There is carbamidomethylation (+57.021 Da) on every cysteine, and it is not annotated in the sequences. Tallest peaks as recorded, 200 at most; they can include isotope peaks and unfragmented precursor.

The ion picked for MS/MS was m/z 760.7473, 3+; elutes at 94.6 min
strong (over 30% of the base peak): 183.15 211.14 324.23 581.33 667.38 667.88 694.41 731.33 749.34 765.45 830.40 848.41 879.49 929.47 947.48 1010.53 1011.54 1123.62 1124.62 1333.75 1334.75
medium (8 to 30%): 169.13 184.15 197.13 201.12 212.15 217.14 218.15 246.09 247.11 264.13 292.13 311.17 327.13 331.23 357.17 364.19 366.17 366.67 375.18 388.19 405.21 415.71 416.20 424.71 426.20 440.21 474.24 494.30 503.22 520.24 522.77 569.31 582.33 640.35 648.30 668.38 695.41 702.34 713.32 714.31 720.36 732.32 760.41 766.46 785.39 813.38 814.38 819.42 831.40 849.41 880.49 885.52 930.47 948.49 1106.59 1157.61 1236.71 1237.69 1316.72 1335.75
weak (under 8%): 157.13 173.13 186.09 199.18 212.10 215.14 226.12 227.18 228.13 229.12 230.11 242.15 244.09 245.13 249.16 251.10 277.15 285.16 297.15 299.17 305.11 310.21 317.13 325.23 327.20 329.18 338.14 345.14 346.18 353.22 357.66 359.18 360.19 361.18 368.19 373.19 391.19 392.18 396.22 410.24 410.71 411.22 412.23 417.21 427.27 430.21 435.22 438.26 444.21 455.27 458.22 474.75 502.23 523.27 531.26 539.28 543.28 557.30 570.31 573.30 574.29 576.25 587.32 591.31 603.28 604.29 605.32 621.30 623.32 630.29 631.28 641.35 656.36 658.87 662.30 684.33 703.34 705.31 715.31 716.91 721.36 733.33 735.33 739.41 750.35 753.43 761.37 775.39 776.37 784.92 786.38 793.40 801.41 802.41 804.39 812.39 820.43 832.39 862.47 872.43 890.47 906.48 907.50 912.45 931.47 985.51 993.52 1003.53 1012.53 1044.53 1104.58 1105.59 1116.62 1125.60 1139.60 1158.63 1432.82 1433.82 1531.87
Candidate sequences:
  QYLDQTVVPILMNALSYLAK (confidence 99%)
Modified residues: none
Chemical formula: C105H170N24O30S
Calculated monoisotopic mass: 2279.2235 Da
Precursor mass error: -1.5 ppm
Share of listed intensity explained: 72%
Bond coverage: 17 of 19
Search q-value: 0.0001
Neutral mass: 2279.220 Da
Residues whose order the peaks leave open: Q1-Y2, A19-K20
Interpreted peaks: int(PI-CO) at 183.15, y12 at 1333.75, y9 at 1010.53, int(PI) at 211.14, y10 at 1123.62, y8 at 879.49, y12 isotope at 1334.75, y12^2 at 667.38, int(PIL) at 324.23, b8 at 947.48, y6 at 694.41, b7 at 848.41, y5 at 581.33, b6-H2O at 731.33, b7-H2O at 830.40, y7 at 765.45, y9 isotope at 1011.54, b6 at 749.34, b8-H2O at 929.47, y12^2 isotope at 667.88, y10 isotope at 1124.62, b6-NH3 at 732.32, y2 at 218.15, y8 isotope at 880.49, b4 at 520.24, int(PILMNA) at 640.35, y3 at 331.23, y4 at 494.30, y11 at 1236.71, b5 at 648.30, b8 isotope at 948.49, y12 2nd isotope at 1335.75, b3 at 405.21, b2 at 292.13, y5 isotope at 582.33, int(PILMN) at 569.31, y7 isotope at 766.46, int(LSY) at 364.19, y6 isotope at 695.41, int(VP-CO) at 169.13, int(PI) isotope at 212.15, int(DQT-H2O) at 327.13, b10 at 1157.61, a2 at 264.13, b4-NH3 at 503.22, int(LM-CO) at 217.14, y12-NH3 at 1316.72, y2-NH3 at 201.12, y12^2 2nd isotope at 668.38, y10-NH3 at 1106.59, int(MN) at 246.09, b3-NH3 at 388.19, int(VP) at 197.13, int(PI-CO) isotope at 184.15, int(QTV-H2O) at 311.17, b6-NH3 isotope at 733.33, int(VPI) at 310.21, int(LMN) at 359.18, int(PILM) at 455.27, b4-H2O at 502.23, int(DQ) at 244.09, b6 isotope at 750.35, y13^2 at 716.91, int(PIL) isotope at 325.23, int(ALSY) at 435.22, int(LSY-H2O) at 346.18, b5-NH3 at 631.28, int(LD) at 229.12, int(MNA) at 317.13, int(QT-H2O) at 212.10, int(QTV) at 329.18, int(DQTV) at 444.21, int(LMNA) at 430.21, b10-H2O at 1139.60, y8-NH3 at 862.47, y12-NH3^2 at 658.87, int(PILMNA) isotope at 641.35, int(IL-CO) at 199.18, int(YLD) at 392.18, y13 isotope at 1433.82, int(NAL) at 299.17, int(LDQT) at 458.22, int(YL-CO) at 249.16, int(LM) at 245.13, int(DQT) at 345.14, int(SY) at 251.10, y13 at 1432.82, int(YL) at 277.15, int(IL) at 227.18, b9 at 1044.53, int(NA) at 186.09, int(QT) at 230.11

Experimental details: The sample analysed here came from Psylliodes chrysocephalus. Recorded for this sample: material: whole body, adult females (pool of 4). Proteolysis: trypsin. MS instrument: Q Exactive | fragmentation: HCD.